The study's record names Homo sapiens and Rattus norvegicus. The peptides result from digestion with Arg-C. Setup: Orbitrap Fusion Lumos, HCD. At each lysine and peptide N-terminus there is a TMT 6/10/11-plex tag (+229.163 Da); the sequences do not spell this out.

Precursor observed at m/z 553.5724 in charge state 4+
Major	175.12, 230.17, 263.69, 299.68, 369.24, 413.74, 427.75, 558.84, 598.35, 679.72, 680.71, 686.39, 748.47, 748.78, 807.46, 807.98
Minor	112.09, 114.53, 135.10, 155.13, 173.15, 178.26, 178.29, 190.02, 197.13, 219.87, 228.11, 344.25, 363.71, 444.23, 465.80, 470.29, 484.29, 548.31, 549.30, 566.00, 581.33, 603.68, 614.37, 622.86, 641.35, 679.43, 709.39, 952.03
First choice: RPDQQLQGEGKIIDR [confident]
Molecular formula: C89[13C]8H165N27[15N]2O29; Precursor mass error: +3.1 ppm; Share of listed intensity explained: 62%; Cleavages seen: 9 of 14; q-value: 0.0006; Species: Homo sapiens; Measured neutral mass: 2210.260 Da
Peak annotations:
m/z 112.09: imm R-NH3
m/z 175.12: y(1)
m/z 230.17: intact tag
m/z 299.68: b(3)++
m/z 363.71: b(4)++
m/z 427.75: b(5)++
m/z 465.80: y(6)++
m/z 484.29: b(6)++
m/z 548.31: b(7)++
m/z 549.30: precursor-NH3++++
m/z 558.84: y(8)++
m/z 566.00: b(11)+++
m/z 581.33: b(3)-NH3
m/z 598.35: b(3)
m/z 603.68: b(12)+++
m/z 622.86: y(9)++
m/z 641.35: b(9)++
m/z 679.72: b(14)+++
m/z 709.39: b(4)-NH3
m/z 807.46: y(12)++